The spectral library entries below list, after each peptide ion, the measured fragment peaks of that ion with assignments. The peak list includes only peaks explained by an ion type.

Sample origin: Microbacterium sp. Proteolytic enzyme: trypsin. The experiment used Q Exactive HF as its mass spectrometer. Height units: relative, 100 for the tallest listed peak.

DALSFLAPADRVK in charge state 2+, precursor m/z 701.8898
187.071 23 b2
369.176 24 b4-H2O
402.276 16 y3
685.398 100 y6
756.434 68 y7
869.518 48 y8
1016.574 21 y9
1103.631 18 y10
Confidence: 99%